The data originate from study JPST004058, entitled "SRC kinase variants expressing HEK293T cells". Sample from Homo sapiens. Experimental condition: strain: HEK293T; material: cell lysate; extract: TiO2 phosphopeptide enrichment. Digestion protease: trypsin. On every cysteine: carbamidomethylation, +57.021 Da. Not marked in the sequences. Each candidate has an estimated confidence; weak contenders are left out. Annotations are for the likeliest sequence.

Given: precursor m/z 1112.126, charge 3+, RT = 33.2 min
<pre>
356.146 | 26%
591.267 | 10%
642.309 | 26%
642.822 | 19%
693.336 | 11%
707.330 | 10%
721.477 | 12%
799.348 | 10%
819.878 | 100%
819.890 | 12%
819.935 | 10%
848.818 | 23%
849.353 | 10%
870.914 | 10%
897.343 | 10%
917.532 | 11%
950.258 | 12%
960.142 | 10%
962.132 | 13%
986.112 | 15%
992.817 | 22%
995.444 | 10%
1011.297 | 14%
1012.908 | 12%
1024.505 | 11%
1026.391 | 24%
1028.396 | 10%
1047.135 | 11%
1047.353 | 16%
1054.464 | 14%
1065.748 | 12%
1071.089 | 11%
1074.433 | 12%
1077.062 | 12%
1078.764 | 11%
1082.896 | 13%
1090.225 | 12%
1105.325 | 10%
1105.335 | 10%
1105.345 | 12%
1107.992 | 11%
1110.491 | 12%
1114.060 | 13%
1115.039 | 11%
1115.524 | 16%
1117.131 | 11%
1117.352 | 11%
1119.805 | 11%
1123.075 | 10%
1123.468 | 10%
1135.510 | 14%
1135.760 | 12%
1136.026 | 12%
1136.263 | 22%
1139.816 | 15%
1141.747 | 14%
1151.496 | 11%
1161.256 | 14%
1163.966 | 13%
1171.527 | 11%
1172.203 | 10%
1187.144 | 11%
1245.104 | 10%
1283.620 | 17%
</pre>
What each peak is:
356.146 → int(PEE)
591.267 → y5
642.309 → y12²⁺
819.878 → y15²⁺
848.818 → b13²⁺
897.343 → b14²⁺
1026.391 → b16²⁺
1115.524 → y10
1283.620 → y12
Best candidate: ELDEHELDY[Phospho]DEEVPEEPAPAVQEDEAEK [60%]